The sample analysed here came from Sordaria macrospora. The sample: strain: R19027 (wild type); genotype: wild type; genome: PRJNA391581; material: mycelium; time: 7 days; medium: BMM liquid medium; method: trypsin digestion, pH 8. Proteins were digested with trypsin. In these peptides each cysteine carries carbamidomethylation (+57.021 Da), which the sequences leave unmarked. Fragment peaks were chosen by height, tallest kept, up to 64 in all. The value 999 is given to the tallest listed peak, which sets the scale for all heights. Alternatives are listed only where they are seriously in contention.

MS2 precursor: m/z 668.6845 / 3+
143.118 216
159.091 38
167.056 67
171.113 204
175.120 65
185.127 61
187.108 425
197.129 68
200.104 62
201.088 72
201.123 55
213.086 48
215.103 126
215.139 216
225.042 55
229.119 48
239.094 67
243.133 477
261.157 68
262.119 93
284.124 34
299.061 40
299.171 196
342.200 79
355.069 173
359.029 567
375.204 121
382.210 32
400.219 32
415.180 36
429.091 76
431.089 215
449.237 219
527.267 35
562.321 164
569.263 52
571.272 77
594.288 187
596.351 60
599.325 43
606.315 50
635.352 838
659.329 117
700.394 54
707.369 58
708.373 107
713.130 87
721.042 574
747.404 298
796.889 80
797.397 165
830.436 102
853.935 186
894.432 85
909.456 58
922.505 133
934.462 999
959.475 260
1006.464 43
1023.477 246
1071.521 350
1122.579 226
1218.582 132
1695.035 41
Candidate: VAQLFNIFHPSDPISYR [very high]
Chemical formula: C94H138N24O25 | Theoretical neutral mass: 2003.0265 Da | Error: +2.6 ppm | Bond coverage: 8 of 16 | Residues the ladder does not order: V1-A2, F5-I7, P10-D12, P13-Y16
Ion assignments:
- a2, 143.118
- b2, 171.113
- y1, 175.120
- b3, 299.171
- int LFN, 375.204
- y9-H2O 2+, 527.267
- y5, 635.352
- y13 2+, 796.889
- y8, 934.462
- y9, 1071.521
- y10, 1218.582